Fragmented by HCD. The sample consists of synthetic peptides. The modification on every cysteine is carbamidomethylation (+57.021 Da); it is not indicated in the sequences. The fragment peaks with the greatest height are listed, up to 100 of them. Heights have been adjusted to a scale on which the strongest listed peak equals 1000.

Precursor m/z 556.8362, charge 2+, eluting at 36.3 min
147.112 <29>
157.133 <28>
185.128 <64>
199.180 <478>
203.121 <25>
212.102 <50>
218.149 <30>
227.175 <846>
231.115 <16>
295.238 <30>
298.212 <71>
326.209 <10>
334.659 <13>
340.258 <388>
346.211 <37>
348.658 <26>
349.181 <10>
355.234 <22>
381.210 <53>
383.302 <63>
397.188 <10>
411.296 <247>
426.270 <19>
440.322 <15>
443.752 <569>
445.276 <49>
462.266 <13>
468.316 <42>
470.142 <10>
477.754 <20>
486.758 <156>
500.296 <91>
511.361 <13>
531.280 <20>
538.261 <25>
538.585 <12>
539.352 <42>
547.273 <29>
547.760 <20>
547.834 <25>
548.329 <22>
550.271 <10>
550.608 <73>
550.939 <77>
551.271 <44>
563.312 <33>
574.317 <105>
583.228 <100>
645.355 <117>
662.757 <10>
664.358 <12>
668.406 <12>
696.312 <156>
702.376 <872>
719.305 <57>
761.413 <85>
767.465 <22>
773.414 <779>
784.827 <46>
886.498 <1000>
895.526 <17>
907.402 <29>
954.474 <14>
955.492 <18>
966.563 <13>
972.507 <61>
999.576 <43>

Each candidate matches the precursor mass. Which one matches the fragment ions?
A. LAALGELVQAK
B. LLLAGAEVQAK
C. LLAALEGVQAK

B
Matches among the b and y ions: 12 for A, 20 for B and 14 for C.

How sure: firm
Fragment ions: 147.11 y(1)+ | 157.13 internal LA-CO | 185.13 internal LA | 199.18 a(2)+ | 218.15 y(2)+ | 227.18 b(2)+ | 298.21 internal LLA | 340.26 b(3)+ | 346.21 y(3)+ | 355.23 internal LLAG | 383.30 a(4)+ | 411.30 b(4)+ | 440.32 a(5)+ | 443.75 y(9)++ | 445.28 y(4)+ | 468.32 b(5)+ | 500.30 y(10)++ | 511.36 a(6)+ | 539.35 b(6)+ | 547.83 precursor-H2O++ | 548.33 precursor-NH3++ | 574.32 y(5)+ | 645.36 y(6)+ | 702.38 y(7)+ | 767.47 b(8)+ | 773.41 y(8)+ | 886.50 y(9)+ | 895.53 b(9)+ | 966.56 b(10)+ | 999.58 y(10)+